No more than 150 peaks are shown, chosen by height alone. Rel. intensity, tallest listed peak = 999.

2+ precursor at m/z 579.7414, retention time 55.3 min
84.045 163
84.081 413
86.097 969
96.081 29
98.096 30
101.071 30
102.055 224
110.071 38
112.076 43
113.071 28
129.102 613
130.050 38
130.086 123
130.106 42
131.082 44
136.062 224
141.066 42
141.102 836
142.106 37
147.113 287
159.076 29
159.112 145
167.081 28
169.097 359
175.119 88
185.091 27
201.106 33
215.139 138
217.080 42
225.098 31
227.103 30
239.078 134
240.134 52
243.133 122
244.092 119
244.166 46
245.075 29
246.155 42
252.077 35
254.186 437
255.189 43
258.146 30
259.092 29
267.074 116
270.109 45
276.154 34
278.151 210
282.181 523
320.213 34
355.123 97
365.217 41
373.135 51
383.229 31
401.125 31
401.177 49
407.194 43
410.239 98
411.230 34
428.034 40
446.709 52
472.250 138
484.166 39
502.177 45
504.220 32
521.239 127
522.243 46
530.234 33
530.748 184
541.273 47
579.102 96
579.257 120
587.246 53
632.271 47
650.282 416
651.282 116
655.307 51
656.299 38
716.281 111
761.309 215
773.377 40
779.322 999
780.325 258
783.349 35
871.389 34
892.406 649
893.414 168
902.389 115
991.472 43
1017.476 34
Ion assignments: 84.045 is imm. E-H2O, 84.081 is imm. K-NH3, 86.097 is imm. L/I, 102.055 is imm. E, 129.102 is y1-H2O, 130.086 is y1-NH3, 130.106 is y1-H2O isotope, 147.113 is y1, 169.097 is b2-H3PO4, 215.139 is internal IE-CO, 239.078 is a2, 243.133 is internal IE, 244.092 is internal EN, 259.092 is internal EE, 267.074 is b2, 278.151 is y2, 282.181 is b3-H3PO4, 355.123 is internal EEN-H2O, 373.135 is internal EEN, 407.194 is y3, 411.230 is b4-H3PO4, 446.709 is y7++, 502.177 is internal EENE, 521.239 is y4, 522.243 is y4 isotope, 530.748 is precursor-H3PO4++, 632.271 is y5-H2O, 650.282 is y5, 651.282 is y5 isotope, 761.309 is y6-H2O, 779.322 is y6, 780.325 is y6 isotope, 783.349 is b7-H3PO4, 892.406 is y7, 893.414 is y7 isotope, 991.472 is y8
Assignment: S(+79.97)VIEENEMK
Est. probability: 0.99
Alternatives: nothing close
Formula: C44H76N11O21PS
Share of listed intensity explained: 67%
Specificity: one end was not made by the enzyme
Stretches of unproven order: none

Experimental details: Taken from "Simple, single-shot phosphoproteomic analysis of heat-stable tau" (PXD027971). The study covers Macaca mulatta and Rattus norvegicus. enzyme=trypsin. The spectra were recorded on Q Exactive.